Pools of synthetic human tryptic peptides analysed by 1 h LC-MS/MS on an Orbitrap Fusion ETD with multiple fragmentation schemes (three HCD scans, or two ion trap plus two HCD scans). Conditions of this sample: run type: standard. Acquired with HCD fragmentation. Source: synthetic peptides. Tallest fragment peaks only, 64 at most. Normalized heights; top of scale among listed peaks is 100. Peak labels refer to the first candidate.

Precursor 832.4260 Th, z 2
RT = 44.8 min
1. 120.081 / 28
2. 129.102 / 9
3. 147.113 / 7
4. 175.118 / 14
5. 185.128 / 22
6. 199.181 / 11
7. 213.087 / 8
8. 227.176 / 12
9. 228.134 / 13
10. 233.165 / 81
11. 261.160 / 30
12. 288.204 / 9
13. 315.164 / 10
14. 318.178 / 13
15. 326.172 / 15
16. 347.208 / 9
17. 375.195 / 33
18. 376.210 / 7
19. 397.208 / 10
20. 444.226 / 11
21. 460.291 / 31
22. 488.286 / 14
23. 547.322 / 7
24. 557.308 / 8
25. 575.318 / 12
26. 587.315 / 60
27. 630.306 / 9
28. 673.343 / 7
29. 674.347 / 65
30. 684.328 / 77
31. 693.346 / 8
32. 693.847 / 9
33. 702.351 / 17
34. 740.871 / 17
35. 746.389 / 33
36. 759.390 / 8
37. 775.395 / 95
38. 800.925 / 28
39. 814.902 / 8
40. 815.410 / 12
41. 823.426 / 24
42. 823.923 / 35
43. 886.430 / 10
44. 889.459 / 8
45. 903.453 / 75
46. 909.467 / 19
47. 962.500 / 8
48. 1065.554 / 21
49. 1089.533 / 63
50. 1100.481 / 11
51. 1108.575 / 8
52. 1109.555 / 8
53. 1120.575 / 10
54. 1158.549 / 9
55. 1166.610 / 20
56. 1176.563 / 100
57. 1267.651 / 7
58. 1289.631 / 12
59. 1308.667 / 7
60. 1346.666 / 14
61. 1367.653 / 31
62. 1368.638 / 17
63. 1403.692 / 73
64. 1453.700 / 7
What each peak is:
* 1176.56 = y10+
* 775.40 = y7+
* 233.17 = a2+
* 903.45 = y8+
* 1403.69 = y13+
* 674.35 = y6+
* 1089.53 = y9+
* 587.32 = y5+
* 823.92 = parent-H2O++ 13C
* 460.29 = a5+
* 261.16 = b2+
* 120.08 = immonium F
* 823.43 = parent-H2O++
* 702.35 = y13++
* 1346.67 = y12+
* 488.29 = b5+
* 175.12 = y1+
* 318.18 = b3+
* 228.13 = int(IGG)
* 575.32 = b6+
* 444.23 = int(GLSW)
* 886.43 = y8-NH3+
* 315.16 = int(GGLS)
* 288.20 = y2+
* 693.85 = y13-H2O++ 13C
* 1158.55 = y10-H2O+
* 693.35 = y13-H2O++
* 889.46 = b8+
* 557.31 = b6-H2O+
* 213.09 = int(PD)
* 547.32 = a6+
Leading candidate: FIGGLSWQTSPDSLR 0.99
Formula: C75H114N20O23 | Calculated monoisotopic mass: 1662.8366 Da | Mass error: +0.5 ppm | Share of listed intensity explained: 65% | Bonds covered: 10 of 14 | Observed mass: 1662.837 Da | Order taken from the database: F1-I2, G4-L5, P11-S13